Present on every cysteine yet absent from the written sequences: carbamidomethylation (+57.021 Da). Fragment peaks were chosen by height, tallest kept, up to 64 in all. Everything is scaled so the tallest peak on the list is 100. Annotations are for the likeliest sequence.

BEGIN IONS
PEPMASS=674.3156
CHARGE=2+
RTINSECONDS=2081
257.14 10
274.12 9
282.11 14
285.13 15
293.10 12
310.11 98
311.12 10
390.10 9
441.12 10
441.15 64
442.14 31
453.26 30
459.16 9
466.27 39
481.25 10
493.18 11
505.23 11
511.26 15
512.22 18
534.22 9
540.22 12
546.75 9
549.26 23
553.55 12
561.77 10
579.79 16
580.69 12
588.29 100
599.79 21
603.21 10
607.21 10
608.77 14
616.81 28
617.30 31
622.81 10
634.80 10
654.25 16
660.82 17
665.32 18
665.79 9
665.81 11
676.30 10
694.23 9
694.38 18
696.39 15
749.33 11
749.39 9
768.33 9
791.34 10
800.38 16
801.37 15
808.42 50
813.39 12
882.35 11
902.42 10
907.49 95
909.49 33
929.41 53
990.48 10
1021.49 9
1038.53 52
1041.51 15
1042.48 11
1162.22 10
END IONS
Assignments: {"y3 +KYR": 466.27, "y5 +LD": 694.38, "y6 +N": 808.42, "y7 +V": 907.49, "y8 +M": 1038.53, "y9++ +H": 588.29, "y10++ +G": 616.81, "b3 +DGH": 310.11, "b4 +M": 441.15, "b5 +V": 540.22, "b6 +N": 654.25, "y8-NH3": 1021.49, "y8-NH3++": 511.26, "y9-NH3++": 579.79, "b7-H2O": 749.33, "a3": 282.11, "prec-H2O++": 665.32, "prec-NH3++": 665.81, "y10++ 13C": 617.30}
Call: DGHMVNLDKYR
Assignment confidence: high, 99%
Chemical formula: C57H90N18O18S | Monoisotopic mass: 1346.6401 Da | Termini: one end was not made by the enzyme | Stretches of unproven order: L7-D8, K9-R11

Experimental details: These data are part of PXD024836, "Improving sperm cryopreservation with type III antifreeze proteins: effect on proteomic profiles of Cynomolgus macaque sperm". The study asks how antifreeze protein III (AFP III) protects cynomolgus macaque sperm during cryopreservation. Sperm proteomes of three groups were compared: fresh sperm, sperm frozen-thawed without AFP III, and sperm frozen-thawed with 0.1 µg/ml AFP III. The sample: organism: Macaca fascicularis; material: sperm. The peptides come from proteins digested with trypsin. For these measurements the instrument was timsTOF Pro.